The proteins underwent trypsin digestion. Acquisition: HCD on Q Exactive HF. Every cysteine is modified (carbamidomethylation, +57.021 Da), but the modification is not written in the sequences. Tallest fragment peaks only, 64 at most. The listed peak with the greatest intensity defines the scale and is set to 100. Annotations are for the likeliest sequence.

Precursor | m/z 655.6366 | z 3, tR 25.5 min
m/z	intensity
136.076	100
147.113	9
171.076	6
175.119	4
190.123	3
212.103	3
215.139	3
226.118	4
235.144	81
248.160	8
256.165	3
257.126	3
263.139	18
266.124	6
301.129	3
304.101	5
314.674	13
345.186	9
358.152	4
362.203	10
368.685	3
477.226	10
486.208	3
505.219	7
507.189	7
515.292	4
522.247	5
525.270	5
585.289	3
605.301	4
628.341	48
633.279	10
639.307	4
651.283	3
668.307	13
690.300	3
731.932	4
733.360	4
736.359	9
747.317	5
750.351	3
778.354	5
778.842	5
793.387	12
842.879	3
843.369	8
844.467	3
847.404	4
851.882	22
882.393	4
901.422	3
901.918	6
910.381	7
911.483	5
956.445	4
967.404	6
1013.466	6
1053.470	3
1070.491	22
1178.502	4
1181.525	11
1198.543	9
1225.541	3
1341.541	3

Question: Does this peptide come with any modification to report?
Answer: No, nothing to report.

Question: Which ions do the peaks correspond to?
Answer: {"y1 +K": 147.11, "y2 +T": 248.16, "y3 +N": 362.20, "y4 +Y": 525.27, "y5 +N": 639.31, "y6 +P": 736.36, "y6(2+)": 368.69, "y7 +G": 793.39, "y8 +Y": 956.45, "y9 +G": 1013.47, "y10 +G": 1070.49, "y11 +Q": 1198.54, "y12(2+) +H": 668.31, "y14(2+) +GY": 778.35, "y15(2+) +F": 851.88, "y16(2+) +V": 901.42, "b2 +YV": 263.14, "y10-NH3": 1053.47, "y11-NH3": 1181.53, "y15-H2O(2+)": 842.88, "y15-NH3(2+)": 843.37, "a2": 235.14, "int PN": 212.10, "int HQ": 266.12, "int YH": 301.13, "int GYH": 358.15, "int GYHQ": 486.21, "int FGYH": 505.22, "imm Y": 136.08, "y16(2+)+i": 901.92}

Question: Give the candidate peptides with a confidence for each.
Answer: YVFGYHQGGYGPNYNTK (confidence 0.99)

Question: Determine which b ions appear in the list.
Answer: b2.

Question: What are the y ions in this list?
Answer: y1, y2, y3, y4, y5, y6, y7, y8, y9, y10, y11, y12, y14, y15 and y16.